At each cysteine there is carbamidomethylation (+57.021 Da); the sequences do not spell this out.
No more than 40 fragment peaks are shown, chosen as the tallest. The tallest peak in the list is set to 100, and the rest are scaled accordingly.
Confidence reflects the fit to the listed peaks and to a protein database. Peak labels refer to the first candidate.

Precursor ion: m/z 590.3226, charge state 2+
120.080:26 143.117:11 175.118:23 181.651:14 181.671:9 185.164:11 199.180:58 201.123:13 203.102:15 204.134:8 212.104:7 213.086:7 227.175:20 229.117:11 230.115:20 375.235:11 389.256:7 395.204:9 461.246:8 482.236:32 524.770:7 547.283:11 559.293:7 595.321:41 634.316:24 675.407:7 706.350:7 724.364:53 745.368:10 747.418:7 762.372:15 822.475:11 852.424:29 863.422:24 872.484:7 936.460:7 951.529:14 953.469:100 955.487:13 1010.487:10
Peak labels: 175.118 is y1 +R, 395.204 is y3 +GY, 482.236 is y4 +S, 595.321 is y5 +L, 724.364 is y6 +E, 852.424 is y7 +Q, 953.469 is y8 +T, 227.175 is b2 +LL, 706.350 is y6-18, 524.770 is y9-18^2, 199.180 is a2, 201.123 is int(LS), 212.104 is int(TQ-18), 230.115 is int(TQ)
Best hit: LLTQELSGYR (prob. 0.99)
Modified residues: none | Formula: C52H86N14O17 | Calculated mass: 1178.6295 Da | Precursor mass error: +0.9 ppm | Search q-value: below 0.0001 | Protein: Probable conserved integral membrane protein (Rv1216c, O05317) | Protein's organism: Mycobacterium tuberculosis | Measured neutral mass: 1178.631 Da | Residues the ladder does not order: G8-Y9

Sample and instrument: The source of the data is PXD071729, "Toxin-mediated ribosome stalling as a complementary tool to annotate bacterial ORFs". The sample under study is from Mycobacterium tuberculosis H37Rv. Proteins were proteolysed with trypsin. MS/MS acquired on Orbitrap Eclipse.